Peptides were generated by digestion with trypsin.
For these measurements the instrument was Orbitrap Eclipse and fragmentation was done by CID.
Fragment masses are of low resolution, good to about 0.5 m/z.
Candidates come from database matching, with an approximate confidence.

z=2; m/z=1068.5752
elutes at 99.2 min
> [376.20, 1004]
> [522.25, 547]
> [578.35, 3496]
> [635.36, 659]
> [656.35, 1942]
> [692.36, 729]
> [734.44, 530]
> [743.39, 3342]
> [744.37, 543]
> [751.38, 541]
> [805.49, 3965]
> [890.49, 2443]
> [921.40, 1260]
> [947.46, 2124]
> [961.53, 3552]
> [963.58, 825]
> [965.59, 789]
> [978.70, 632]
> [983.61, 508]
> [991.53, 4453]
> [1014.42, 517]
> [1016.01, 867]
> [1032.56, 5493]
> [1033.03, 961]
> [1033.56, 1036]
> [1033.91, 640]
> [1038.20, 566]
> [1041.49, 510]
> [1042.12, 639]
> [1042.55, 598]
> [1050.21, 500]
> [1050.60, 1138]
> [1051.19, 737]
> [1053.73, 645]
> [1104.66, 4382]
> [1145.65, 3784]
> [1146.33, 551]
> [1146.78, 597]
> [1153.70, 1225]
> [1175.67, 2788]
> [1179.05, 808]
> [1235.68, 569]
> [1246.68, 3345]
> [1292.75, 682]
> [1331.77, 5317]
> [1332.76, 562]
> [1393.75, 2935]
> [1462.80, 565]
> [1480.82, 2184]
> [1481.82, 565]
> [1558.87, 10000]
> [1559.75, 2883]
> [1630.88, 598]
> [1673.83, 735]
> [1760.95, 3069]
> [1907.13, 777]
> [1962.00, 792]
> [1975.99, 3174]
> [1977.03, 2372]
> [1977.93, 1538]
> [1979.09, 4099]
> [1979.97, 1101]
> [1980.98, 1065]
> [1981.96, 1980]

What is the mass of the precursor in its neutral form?
Computed: 2135.136 Da. Method: (m/z − 1.00728) × 2.

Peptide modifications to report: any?
Yes, the peptide is modified: a TMTpro tag on the N-terminus.

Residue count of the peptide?
Residues: 18.

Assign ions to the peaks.
mz,ion
376.20,b_1
578.35,b_3
635.36,b_4
656.35,y_6
692.36,b_5
743.39,y_7
744.37,y_7 M+1
751.38,y_14++
805.49,b_6
890.49,y_8
961.53,y_9
963.58,a_7
991.53,b_7
1014.42,y_10-H2O
1032.56,y_10
1104.66,b_8
1145.65,y_11
1175.67,b_9
1246.68,b_10
1331.77,y_12
1332.76,y_12 M+1
1393.75,b_11
1462.80,b_12-H2O
1480.82,b_12
1481.82,b_12 M+1
1558.87,y_15
1559.75,y_15 M+1
1630.88,b_14-H2O
1673.83,y_16
1760.95,y_17
1962.00,b_17

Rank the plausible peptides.
[TMTpro]-ASDGGLWIAAFSPAAIER
Certainty: very strong, 99%
Alternatives: none

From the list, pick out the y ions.
y6, y7, y8, y9, y10, y11, y12, y14, y15, y16 and y17.

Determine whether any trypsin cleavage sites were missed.
It has none.

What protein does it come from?
Phosphoserine aminotransferase (serC, A0A291QAX7), residues 199 to 216.